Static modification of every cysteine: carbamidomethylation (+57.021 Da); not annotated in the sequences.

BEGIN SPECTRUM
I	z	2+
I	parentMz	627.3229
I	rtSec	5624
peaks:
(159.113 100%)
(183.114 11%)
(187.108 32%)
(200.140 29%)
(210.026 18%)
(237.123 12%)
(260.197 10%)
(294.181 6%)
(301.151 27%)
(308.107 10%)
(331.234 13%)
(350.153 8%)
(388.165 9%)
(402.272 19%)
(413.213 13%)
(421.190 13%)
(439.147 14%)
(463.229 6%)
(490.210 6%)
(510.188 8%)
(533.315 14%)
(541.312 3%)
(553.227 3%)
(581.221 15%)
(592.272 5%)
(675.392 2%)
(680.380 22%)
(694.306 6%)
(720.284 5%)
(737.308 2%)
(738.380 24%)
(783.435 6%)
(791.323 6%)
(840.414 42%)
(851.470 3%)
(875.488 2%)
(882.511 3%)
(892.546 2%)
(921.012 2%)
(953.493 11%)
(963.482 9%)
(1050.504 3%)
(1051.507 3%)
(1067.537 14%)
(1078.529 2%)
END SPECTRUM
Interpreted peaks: 159.113: a2 | 840.414: y7 | 187.108: b2 | 301.151: b3 | 680.380: y6 | 402.272: y4 | 1067.537: y9 | 533.315: y5 | 439.147: internal CFM | 421.190: internal LCF | 331.234: y3 | 953.493: y8 | 260.197: y2 | 308.107: internal CF | 388.165: internal NLC | 510.188: internal CFMA | 350.153: internal FMA | 1051.507: y9-NH3 M+1 | 1050.504: y9-NH3
Putative peptide: SVNLCFMAAIK (99%)
Formula: C55H92N14O15S2
Calculated monoisotopic mass: 1252.6308 Da
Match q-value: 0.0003
Protein: Complement component C6 (CO6, C0H9G0)
Species: Salmo salar
Precursor neutral mass: 1252.631 Da
Stretches of unproven order: S1-V2, I10-K11
Probable second peptide in the scan: GKGQGILEVVTYYNELPEVHEK, charge 4, m/z 626.33; its peaks: 413.213: y3 | 541.312: b6 | 738.380: y6 | 783.435: b8 | 882.511: b9

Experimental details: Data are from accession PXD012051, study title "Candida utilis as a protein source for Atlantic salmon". Organism: Salmo salar. Sample conditions: material: blood plasma. Digest: trypsin. The instrument used was Q Exactive.